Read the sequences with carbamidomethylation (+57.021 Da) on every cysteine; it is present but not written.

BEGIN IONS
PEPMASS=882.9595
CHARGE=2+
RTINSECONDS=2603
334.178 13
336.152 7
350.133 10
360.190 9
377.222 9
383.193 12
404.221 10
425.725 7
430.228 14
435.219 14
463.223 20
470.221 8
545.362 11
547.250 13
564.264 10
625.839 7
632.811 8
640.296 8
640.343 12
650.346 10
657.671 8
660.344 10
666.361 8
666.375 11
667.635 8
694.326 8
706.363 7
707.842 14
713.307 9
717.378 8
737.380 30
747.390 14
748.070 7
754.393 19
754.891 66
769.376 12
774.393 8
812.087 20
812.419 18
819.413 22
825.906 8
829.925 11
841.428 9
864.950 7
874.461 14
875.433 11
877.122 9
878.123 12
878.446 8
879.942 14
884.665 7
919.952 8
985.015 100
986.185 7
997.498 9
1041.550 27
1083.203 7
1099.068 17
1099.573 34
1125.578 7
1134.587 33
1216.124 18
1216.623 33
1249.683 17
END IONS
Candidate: KEPDAVQFLSGIFEGK
Estimated confidence: 90%
Modifications: none; Elemental formula: C81H125N19O25; Calculated monoisotopic mass: 1763.9094 Da; Explained intensity: 11%; Bond coverage: 5 of 15; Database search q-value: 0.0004; Protein match: Chorismate synthase (aroC, A0A444W5G1); Location: 60-75; Measured neutral mass: 1763.904 Da
Annotated peaks: 463.223: y4-NH3, 470.221: b4, 650.346: y6, 737.380: y7, 754.393: y14(2+), 874.461: p-NH3(2+), 1125.578: y10

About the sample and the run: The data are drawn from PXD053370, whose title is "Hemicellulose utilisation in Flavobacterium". Sample: Flavobacterium sp. F52. Sample details: strain: DSM2064 (UW101); material: whole cells; medium: minimal A medium with glucose. Cleavage enzyme: trypsin. Note that the instrument was Orbitrap Fusion.